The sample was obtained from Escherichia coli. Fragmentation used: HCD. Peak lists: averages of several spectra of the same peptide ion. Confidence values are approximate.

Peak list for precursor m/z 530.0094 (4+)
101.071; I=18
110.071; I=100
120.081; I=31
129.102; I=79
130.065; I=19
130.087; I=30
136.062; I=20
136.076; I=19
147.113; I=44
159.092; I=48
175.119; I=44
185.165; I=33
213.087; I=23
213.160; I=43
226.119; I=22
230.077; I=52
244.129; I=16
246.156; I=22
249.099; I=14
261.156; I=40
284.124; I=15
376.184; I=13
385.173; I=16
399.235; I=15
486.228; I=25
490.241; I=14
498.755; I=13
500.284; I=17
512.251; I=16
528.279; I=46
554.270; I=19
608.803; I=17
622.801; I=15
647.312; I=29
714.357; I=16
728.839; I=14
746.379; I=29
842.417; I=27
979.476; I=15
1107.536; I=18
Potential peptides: {"RLEEWQHQHPDATLDNK": "high"}
Monoisotopic mass: 2116.0086 Da | Bonds covered: 11 of 16 | Taxon: Escherichia coli | Order not fixed by the main ion series: R1-E3, P10-D11, A12-L14
Fragment ions:
- 101.071: imm. Q
- 110.071: imm. H
- 129.102: y1-H2O
- 130.087: y1-NH3
- 147.113: y1
- 159.092: imm. W
- 213.087: internal PD
- 230.077: internal DN
- 244.129: y2-NH3
- 261.156: y2
- 284.124: internal PDA
- 376.184: y3
- 385.173: internal PDAT
- 399.235: b3
- 486.228: b11^3
- 490.241: b7^2
- 500.284: a4
- 528.279: b4
- 554.270: b8^2
- 622.801: b9^2
- 714.357: b5
- 728.839: b11^2
- 842.417: b6
- 979.476: b7
- 1107.536: b8